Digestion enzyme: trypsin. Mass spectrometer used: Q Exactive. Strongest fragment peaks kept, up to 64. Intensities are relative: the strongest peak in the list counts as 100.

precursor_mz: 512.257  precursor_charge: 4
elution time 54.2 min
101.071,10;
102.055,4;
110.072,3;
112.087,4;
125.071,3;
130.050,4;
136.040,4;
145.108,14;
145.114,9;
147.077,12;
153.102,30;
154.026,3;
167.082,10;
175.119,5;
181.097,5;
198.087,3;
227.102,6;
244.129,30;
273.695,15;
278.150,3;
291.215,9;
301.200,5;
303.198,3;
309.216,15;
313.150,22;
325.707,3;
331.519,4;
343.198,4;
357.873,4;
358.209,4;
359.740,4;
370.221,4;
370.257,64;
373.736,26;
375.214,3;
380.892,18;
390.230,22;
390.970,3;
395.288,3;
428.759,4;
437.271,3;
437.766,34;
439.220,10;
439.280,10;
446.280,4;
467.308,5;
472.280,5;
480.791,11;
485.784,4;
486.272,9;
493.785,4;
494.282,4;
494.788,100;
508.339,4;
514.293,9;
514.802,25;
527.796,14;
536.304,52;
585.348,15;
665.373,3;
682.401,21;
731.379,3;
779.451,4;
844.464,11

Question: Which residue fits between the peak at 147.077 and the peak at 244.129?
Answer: For a gap of 97.052, the match is proline (P), with residue mass 97.053.

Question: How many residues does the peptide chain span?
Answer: It contains 13 residues.

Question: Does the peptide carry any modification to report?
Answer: Yes, the peptide is modified: an iTRAQ 4-plex tag on the N-terminus, an iTRAQ 4-plex tag on K3, phosphorylation on T7, an iTRAQ 4-plex tag on K10 and phosphorylation on S11.

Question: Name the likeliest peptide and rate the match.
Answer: (itraq4)-LSK(itraq4)EQNT(ph)PPK(itraq4)S(ph)PQ
Certainty: 0.99

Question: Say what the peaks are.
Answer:
mz,ion
494.788,b6++
370.257,int(PK(itraq4))
536.304,b7-H3PO4++
437.766,b5++
244.129,y2
373.736,b4++
390.230,y6-H3PO4++
313.150,y3-H3PO4
682.401,y5-H3PO4
309.216,b3++
585.348,y4-H3PO4
145.108,whole tag
147.077,y1
101.071,Imm-Q
439.220,y6++
486.272,b6-NH3++
227.102,y2-NH3
467.308,int(PPK(itraq4))
102.055,Imm-E
779.451,y6-H3PO4
130.050,y1-NH3
428.759,b5-H2O++
485.784,b6-H2O++

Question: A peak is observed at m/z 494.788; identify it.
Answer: m/z 494.788: b6++, the first 6 residues (LSKEQN), charge 2+.

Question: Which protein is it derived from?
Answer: La-related protein 4B (Larp4b, Q6A0A2), residues 729 to 741.

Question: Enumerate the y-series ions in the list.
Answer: y1, y2 and y6.